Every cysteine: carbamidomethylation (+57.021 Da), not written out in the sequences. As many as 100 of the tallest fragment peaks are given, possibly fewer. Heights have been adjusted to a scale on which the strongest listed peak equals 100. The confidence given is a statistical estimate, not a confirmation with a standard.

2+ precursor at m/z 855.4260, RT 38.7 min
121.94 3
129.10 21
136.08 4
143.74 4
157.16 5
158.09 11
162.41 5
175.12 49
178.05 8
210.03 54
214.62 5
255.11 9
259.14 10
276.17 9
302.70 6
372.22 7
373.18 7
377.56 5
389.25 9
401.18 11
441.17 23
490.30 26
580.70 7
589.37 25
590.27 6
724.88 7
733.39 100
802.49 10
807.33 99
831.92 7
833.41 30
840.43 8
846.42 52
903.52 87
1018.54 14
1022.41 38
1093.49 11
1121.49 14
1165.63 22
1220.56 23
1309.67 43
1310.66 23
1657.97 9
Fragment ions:
mz,ion
158.09,y1-NH3
175.12,y1
259.14,y2-NH3
276.17,y2
372.22,y3-NH3
373.18,a3
389.25,y3
401.18,b3
441.17,b4-NH3
490.30,y4
589.37,y5
724.88,y13-NH3++
733.39,y13++
802.49,y7
807.33,b7
846.42,p-H2O++
903.52,y8
1018.54,y9
1022.41,b9
1093.49,a10
1121.49,b10
1165.63,y10
1220.56,b11
1309.67,y12
Sequence: (ac)-SDRGSFDTNVVTLTR (confident)
PTMs: acetylation on the N-terminus
Monoisotopic mass: 1708.8380 Da
Precursor error: -0.3 ppm
Backbone bonds with an ion: 12 of 14
Residues the ladder does not order: S1-D2, G4-S5

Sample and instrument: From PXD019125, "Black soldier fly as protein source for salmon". Material from Salmo salar was analysed. Experimental condition: material: skin mucus; time: 7 weeks of feeding. Digest: trypsin. Which instrument and fragmentation? Q Exactive and HCD.